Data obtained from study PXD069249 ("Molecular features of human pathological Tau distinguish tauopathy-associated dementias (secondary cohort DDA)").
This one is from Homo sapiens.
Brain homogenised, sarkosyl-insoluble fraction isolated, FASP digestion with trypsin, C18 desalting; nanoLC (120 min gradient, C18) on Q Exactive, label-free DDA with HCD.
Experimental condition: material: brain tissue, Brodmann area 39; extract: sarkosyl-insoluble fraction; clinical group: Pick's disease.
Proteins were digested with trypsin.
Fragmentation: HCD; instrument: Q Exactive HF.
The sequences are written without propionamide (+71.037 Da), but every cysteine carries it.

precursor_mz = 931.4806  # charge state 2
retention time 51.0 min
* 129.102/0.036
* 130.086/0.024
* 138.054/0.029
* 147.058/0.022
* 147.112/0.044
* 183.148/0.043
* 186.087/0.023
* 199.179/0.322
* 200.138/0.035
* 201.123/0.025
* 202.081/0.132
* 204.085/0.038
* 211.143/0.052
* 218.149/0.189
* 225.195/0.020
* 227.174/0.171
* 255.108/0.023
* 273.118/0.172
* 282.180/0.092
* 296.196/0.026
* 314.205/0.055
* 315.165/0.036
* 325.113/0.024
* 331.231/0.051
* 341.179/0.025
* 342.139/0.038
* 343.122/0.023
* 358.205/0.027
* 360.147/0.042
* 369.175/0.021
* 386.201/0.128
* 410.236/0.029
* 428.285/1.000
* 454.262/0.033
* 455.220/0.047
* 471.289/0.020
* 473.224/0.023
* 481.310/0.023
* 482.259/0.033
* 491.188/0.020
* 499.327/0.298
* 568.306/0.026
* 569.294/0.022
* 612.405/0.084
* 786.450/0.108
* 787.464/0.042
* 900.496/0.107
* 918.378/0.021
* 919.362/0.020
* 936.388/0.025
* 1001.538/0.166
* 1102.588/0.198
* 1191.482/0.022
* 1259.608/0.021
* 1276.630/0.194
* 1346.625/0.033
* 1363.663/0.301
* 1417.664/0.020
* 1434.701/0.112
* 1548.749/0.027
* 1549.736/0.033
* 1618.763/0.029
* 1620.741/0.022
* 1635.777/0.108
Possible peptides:
- IISNASCTTNCLAPLAK (99%)
Modifications: only the fixed ones
Elemental formula: C78H136N22O26S2
Calculated monoisotopic mass: 1860.9438 Da
Mass error: +1.6 ppm
Taxon: Homo sapiens
Precursor neutral mass: 1860.947 Da
Fragment assignments:
* 129.102 = y1-18
* 130.086 = y1-17
* 147.112 = y1
* 183.148 = PL-28 internal
* 186.087 = NA internal
* 199.179 = a2
* 200.138 = y2-18
* 201.123 = y2-17
* 202.081 = SN internal
* 211.143 = PL internal
* 218.149 = y2
* 227.174 = b2
* 255.108 = SNA-18 internal
* 273.118 = SNA internal
* 282.180 = LAP internal
* 296.196 = b3-18
* 314.205 = b3
* 315.165 = ISN internal
* 331.231 = y3
* 360.147 = SNAS internal
* 386.201 = ISNA internal
* 410.236 = b4-18
* 428.285 = y4
* 482.259 = b5-17
* 491.188 = CTTN internal
* 568.306 = b6-18
* 569.294 = b6-17
* 612.405 = y6
* 786.450 = y7
* 900.496 = y8
* 1001.538 = y9
* 1102.588 = y10
* 1259.608 = y11-17
* 1276.630 = y11
* 1363.663 = y12
* 1434.701 = y13
* 1548.749 = y14
* 1635.777 = y15